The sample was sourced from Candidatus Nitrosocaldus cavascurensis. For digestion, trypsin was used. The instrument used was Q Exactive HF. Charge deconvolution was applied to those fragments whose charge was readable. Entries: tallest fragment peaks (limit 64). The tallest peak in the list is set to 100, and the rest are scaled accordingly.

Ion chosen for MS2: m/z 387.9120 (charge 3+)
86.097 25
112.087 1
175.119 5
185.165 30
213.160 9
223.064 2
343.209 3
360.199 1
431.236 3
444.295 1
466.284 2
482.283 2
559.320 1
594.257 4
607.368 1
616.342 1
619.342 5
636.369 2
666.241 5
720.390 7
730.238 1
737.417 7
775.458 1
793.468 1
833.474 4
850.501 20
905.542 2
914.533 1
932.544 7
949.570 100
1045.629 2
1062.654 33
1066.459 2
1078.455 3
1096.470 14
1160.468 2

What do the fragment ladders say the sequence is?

Precursor m/z 387.9120, charge 3+, neutral mass 1160.714 Da.

y ladder (C-terminus first), start = water + proton (19.018):
y1 175.119: +156.101 = R
y3 343.209: +168.090 = possibly A + P
y5 636.369: +293.160 = possibly H + R
y6 737.417: +101.048 = T
y7 850.501: +113.084 = L/I
y8 949.570: +99.069 = V
y9 1062.654: +113.084 = L/I
Whole peptide (MH+) minus the last y ion: 99.07 = V

The steps fix VLVLT{293.160}{168.090}R, where a mass stands for residues that they leave open. I and L are not distinguished.

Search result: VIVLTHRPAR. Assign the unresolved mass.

Gap 293.160 -> HR (293.160)
Gap 168.090 -> PA (168.090)
Calculated mass 1160.714 Da; observed 1160.714 Da.

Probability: 0.99
Annotation:
175.119  y1
343.209  y3
636.369  y5
737.417  y6
850.501  y7
949.570  y8
1062.654  y9
213.160  b2
482.283  y4-NH3
619.342  y5-NH3
720.390  y6-NH3
833.474  y7-NH3
932.544  y8-NH3
466.284  y8-H2O++
1045.629  y9-NH3
185.165  a2
86.097  L/I immonium
112.087  R-NH3 immonium